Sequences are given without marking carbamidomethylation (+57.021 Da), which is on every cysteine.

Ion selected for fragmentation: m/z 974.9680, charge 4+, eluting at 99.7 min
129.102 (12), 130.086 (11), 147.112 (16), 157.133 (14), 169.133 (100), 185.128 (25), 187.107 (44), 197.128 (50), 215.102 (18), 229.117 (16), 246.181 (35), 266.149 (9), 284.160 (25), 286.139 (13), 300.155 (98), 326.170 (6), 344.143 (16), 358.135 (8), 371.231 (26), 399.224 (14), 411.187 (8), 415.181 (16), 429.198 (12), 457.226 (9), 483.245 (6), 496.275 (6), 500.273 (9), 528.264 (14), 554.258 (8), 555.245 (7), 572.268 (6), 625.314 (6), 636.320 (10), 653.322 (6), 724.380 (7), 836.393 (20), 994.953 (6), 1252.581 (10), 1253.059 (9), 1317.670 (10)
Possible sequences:
1. LADVEPVPVSSNSVASDEIHTTDTDRPLDAETSSDVK [fairly confident]
Molecular formula: C162H262N44O67 | Monoisotopic mass: 3895.8447 Da | Share of listed intensity explained: 55% | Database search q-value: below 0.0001 | From protein: Cell division protein ZipA (zipA, B4EZR3) | Neutral mass: 3895.843 Da | Order not shown by the fragments: L1-A2, P8-D25, R26-D29, A30-E31, T32-D35
Ion assignments: 147.112 = y1; 246.181 = y2; 636.320 = y6; 836.393 = y8; 1317.670 = y12; 185.128 = b2; 300.155 = b3; 399.224 = b4; 528.264 = b5; 625.314 = b6; 724.380 = b7; 129.102 = y1-H2O; 130.086 = y1-NH3; 157.133 = a2; 500.273 = a5; 266.149 = internal PVS-H2O; 284.160 = internal PVS; 286.139 = internal ADV; 326.170 = internal VEP; 344.143 = internal DVE; 415.181 = internal ADVE; 429.198 = internal LDAE; 572.268 = internal PVSSNS

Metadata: Species listed for the study: Candida albicans and Proteus mirabilis HI4320. Recorded for this sample: strain: HI4320; medium: KBM cell culture medium; treatment: none (unconditioned medium); time: 5 h. Proteins were subjected to digestion with trypsin. The measurements were made on Q Exactive HF.